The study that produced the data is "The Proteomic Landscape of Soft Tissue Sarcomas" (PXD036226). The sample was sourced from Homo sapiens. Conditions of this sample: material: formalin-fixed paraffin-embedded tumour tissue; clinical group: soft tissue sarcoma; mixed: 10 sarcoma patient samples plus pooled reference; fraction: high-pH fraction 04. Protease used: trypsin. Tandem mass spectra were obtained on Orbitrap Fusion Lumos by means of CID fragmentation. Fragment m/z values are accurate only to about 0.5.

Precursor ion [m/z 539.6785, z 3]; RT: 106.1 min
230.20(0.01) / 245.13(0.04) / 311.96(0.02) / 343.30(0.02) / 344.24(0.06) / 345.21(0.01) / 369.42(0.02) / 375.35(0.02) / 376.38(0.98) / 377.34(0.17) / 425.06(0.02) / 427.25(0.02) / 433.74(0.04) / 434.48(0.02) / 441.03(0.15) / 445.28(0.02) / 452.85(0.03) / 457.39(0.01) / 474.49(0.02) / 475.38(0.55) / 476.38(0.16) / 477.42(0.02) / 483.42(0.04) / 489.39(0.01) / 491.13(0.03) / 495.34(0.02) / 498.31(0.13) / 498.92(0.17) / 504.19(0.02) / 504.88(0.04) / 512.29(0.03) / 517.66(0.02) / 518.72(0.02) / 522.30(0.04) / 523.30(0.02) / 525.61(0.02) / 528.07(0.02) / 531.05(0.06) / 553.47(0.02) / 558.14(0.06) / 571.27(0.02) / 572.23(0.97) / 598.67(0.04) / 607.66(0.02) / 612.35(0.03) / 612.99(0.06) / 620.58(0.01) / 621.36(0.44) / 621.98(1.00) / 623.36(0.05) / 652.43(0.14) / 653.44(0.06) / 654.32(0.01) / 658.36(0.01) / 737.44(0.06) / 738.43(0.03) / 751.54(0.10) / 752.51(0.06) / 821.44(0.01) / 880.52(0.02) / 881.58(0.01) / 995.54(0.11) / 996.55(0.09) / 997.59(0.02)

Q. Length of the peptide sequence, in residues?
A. The peptide is 10 residues long.

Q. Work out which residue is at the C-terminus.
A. It is lysine (K).

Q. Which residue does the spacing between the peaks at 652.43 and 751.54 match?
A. Taking the difference yields 99.11, in agreement with valine (V), residue mass 99.07.

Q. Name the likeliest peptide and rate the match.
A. (tmt)-LPLVVEDFVK(tmt), 0.99

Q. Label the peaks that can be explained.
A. 475.38 -> y2, 737.44 -> y4, 433.74 -> y5++, 483.42 -> y6++, 652.43 -> b4, 751.54 -> b5, 880.52 -> b6, 441.03 -> b6++, 995.54 -> b7, 498.31 -> b7++, 572.23 -> b8++, 621.36 -> b9++, 612.35 -> b9-H2O++, 376.38 -> b5++ or y1, 476.38 -> y2 iso1, 653.44 -> b4 iso1, 738.43 -> y4 iso1, 752.51 -> b5 iso1, 881.58 -> b6 iso1, 996.55 -> b7 iso1

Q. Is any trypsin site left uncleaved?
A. None.

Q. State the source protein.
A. Glutamine amidotransferase-like class 1 domain-containing protein 1 (GATD1, Q8NB37), residues 165 to 174.